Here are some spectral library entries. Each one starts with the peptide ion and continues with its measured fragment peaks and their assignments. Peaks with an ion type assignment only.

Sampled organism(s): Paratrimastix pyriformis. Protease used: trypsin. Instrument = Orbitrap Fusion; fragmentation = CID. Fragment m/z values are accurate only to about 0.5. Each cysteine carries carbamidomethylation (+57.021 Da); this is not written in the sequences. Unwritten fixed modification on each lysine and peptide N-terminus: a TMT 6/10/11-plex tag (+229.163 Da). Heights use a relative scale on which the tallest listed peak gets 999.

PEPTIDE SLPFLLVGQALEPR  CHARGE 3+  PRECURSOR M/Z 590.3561
175.08	20	y1+
272.25	330	y2+
383.19	37	y3-H2O+
401.18	579	y3+
402.15	147	y3+ iso1
450.93	364	b6++
499.28	64	a3+
500.47	375	b7++
514.22	190	y4+
515.28	45	y4+ iso1
527.34	40	b3+
528.82	171	b8++
585.30	65	y5+
586.12	18	y5+ iso1
628.25	480	b10++
674.39	56	b4+
675.39	30	b4+ iso1
685.19	999	b11++
713.38	41	y6+
749.89	404	b12++
753.34	33	y7-NH3+
770.35	262	y7+
771.51	90	y7+ iso1
787.39	94	b5+
788.35	40	b5+ iso1
869.38	71	y8+
870.22	40	y8+ iso1
900.49	78	b6+
Probability correct: 99%

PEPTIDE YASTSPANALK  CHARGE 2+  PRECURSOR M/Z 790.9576
365.22	240	a1+
376.31	597	y1+
377.20	128	y1+ iso1
393.17	538	b1+
436.28	112	a2+
464.23	392	b2+
489.35	285	y2+
551.29	264	b3+
560.44	197	y3+
652.19	392	b4+
653.28	177	b4+ iso1
674.27	115	y4+
721.39	266	b5-H2O+
722.41	142	b5-H2O+ iso1
739.31	999	b5+
740.36	626	b5+ iso1
745.52	147	y5+
842.53	883	y6+
929.56	423	y7+
930.56	249	y7+ iso1
1030.49	135	y8+
1092.66	119	b9+
1117.74	397	y9+
Probability correct: 99%

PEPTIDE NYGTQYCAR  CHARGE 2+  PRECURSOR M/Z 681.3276
229.12	79	y2-NH3+
246.16	49	y2+
344.24	419	b1+
388.14	89	y3-H2O+
389.19	103	y3-NH3+
479.30	258	a2+
507.42	190	b2+
552.26	117	y4-NH3+
564.30	98	b3+
569.21	157	y4+
647.40	103	b4-H2O+
665.23	472	b4+
672.74	999	parent-H2O++
697.41	57	y5+
775.26	86	b5-H2O+
793.41	554	b5+
855.34	468	y7+
956.52	351	b6+
1018.44	515	y8+
1116.70	322	b7+
1187.77	238	b8+
Probability correct: 99%

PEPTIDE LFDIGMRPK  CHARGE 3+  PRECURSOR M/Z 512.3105
465.90	999	y6++
473.36	58	y2+
531.88	22	b7++
605.37	425	b3+
775.49	16	b5+
Probability correct: 99%

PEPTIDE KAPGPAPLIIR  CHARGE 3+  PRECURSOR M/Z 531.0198
175.16	176	y1+
271.22	88	y2-NH3+
288.29	574	y2+
294.32	207	b1++
306.25	31	y5++
329.93	302	b2++
378.39	42	b3++
390.34	36	y7++
406.84	244	b4++
455.46	41	b5++
467.25	57	y9++
490.88	457	b6++
514.30	36	y4+
539.47	62	b7++
595.97	882	b8++
611.42	191	y5+
612.52	32	y5+ iso1
630.52	36	a2+
652.48	999	b9++
658.43	111	b2+
708.93	321	b10++
779.49	128	y7+
836.60	75	y8+
933.62	296	y9+
934.74	88	y9+ iso1
980.60	42	b6+
1004.60	77	y10+
Probability correct: 99%

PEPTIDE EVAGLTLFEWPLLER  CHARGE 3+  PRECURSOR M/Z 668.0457
448.28	909	b7-H2O++
457.38	396	b7++
530.63	639	b8++ or y4+
545.26	159	y8++
586.56	227	b4+ or b9-H2O++
595.23	480	b9++
602.30	274	y9++
627.34	999	y5+
628.49	102	y5+ iso1
652.23	180	y10++
688.34	247	b10++
699.39	200	b5+
782.53	175	b6-H2O+
813.45	849	y6+
849.97	104	b13++
913.47	268	b7+
914.48	94	b7+ iso1
942.52	465	y7+
1189.75	167	b9+
Probability correct: 99%